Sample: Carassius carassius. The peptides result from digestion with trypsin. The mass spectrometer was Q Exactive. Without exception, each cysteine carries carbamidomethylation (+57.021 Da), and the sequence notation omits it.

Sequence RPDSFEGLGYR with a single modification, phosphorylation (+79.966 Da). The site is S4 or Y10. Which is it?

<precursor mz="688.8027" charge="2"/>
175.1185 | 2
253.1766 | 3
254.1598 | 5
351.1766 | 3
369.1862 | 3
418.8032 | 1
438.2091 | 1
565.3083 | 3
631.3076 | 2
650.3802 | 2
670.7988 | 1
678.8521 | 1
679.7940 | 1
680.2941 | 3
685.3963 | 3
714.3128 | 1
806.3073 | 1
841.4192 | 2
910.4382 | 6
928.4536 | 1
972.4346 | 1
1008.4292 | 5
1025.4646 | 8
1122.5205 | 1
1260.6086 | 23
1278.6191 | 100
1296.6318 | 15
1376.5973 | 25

Position of the modification: S4. Written out: RPDS(+79.97)FEGLGYR. y5 at 565.3083 and y7 at 841.4192 can be explained by S4 but not by Y10.

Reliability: 99%
Fragment matches:
175.1185	y1
565.3083	y5
841.4192	y7
254.1598	b2
369.1862	b3
910.4382	y8-H3PO4
1025.4646	y9-H3PO4
1122.5205	y10-H3PO4
351.1766	b3-H2O
438.2091	b4-H3PO4
714.3128	b6-H3PO4
679.7940	precursor-H2O²⁺
680.2941	precursor-NH3²⁺
1376.5973	precursor